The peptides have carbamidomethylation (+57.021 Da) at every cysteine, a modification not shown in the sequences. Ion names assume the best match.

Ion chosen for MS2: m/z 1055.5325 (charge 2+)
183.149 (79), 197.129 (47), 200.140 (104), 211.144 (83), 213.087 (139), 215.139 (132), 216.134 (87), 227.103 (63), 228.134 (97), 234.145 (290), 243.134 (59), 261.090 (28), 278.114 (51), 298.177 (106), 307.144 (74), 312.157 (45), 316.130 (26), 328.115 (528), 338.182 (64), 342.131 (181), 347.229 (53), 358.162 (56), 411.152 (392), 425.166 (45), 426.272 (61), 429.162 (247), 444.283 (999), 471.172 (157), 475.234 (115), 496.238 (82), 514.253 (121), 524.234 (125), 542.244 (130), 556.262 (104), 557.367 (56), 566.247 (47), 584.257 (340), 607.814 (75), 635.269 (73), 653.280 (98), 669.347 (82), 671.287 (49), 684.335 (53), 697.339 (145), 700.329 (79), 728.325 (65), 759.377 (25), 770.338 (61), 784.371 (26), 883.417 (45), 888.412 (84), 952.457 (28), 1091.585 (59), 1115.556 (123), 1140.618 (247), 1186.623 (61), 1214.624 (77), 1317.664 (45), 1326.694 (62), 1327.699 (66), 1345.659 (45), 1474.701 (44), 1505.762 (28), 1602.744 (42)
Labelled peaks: y2 at 234.145 | y3 at 347.229 | y4 at 444.283 | y5 at 557.367 | y10 at 1140.618 | y11 at 1326.694 | b2 at 243.134 | b6 at 671.287 | b7 at 784.371 | y2-H2O at 216.134 | y4-H2O at 426.272 | b6-H2O at 653.280 | a2 at 215.139 | internal-PLS at 298.177 | internal-PDD at 328.115 | internal-PED at 342.131 | internal-DEL at 358.162 | internal-PDDT at 429.162 | internal-PEDE at 471.172 | internal-PDDTL at 542.244 | internal-PEDEL at 584.257 | internal-PEDELI at 697.339 | internal-PDDTLW at 728.325 | y11 iso1 at 1327.699
Rank 1: ELPDDTLWPEDELIPLSK (confidence 90%)
Modified residues: none; Elemental formula: C96H148N20O33; Theoretical neutral mass: 2109.0518 Da; Mass error: -0.6 ppm; Cleavages seen: 8 of 17; Neutral mass: 2109.050 Da; Stretches of unproven order: E1-L2, P3-T6, P9-L13, S17-K18

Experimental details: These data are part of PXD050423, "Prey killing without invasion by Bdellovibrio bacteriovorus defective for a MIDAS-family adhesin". Sample details: organism: Escherichia coli prey with Bdellovibrio bacteriovorus predator; strain: B. bacteriovorus HD100 Δbd0875 on E. coli S17-1; material: empty bdelloplasts enriched by Percoll gradient; genotype: predator deletion of bd0875 (MIDAS adhesin). The protein sample was treated with trypsin for digestion. MS instrument: Q Exactive | fragmentation: HCD.